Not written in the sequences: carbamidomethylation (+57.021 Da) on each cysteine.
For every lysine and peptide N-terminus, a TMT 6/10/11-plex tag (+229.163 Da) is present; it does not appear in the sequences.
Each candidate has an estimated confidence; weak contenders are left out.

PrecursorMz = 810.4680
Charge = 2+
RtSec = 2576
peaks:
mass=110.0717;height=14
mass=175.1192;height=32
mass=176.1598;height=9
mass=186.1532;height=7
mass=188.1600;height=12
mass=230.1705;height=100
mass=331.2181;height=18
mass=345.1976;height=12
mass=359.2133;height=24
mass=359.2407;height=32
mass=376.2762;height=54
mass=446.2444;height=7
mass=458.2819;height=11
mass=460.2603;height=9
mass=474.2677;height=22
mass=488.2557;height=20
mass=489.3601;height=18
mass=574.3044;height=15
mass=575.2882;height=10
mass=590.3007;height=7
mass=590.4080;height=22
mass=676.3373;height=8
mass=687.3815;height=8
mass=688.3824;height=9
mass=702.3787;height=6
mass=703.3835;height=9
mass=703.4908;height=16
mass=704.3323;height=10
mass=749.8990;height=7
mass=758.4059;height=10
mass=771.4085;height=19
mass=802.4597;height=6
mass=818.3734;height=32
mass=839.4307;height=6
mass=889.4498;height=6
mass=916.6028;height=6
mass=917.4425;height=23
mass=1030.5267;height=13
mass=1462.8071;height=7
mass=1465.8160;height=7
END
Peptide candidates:
#1 EESENVLTLK, 99%
PTMs: only the fixed ones | Elemental formula: C65[13C]8H124N14[15N]2O24 | Precursor mass error: +1.9 ppm | Bond coverage: 9 of 9 | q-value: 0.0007 | Measured neutral mass: 1618.921 Da
Peak assignments:
| m/z | ion |
|---|---|
| 230.17 | cleaved tag |
| 376.28 | y1+ |
| 818.37 | b5+ |
| 359.21 | b1+ |
| 917.44 | b6+ |
| 590.41 | y3+ |
| 488.26 | b2+ |
| 489.36 | y2+ |
| 331.22 | a1+ |
| 703.49 | y4+ |
| 1030.53 | b7+ |
| 704.33 | b4+ |
| 575.29 | b3+ |
| 460.26 | a2+ |
| 676.34 | a4+ |
| 916.60 | y6+ |
| 889.45 | a6+ |

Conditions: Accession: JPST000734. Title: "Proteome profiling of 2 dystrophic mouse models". Origin (species): Mus musculus. Experimental condition: strain: C57BL/6 background; material: tibialis anterior muscle; health: mixed: healthy and Duchenne muscular dystrophy models; time: 80 weeks of age; multiplexed genotypes: wild type, mdx, mdx52 (3 mice each); fraction: IEF fraction 31. The protease used was trypsin. Which instrument and fragmentation? Q Exactive and HCD.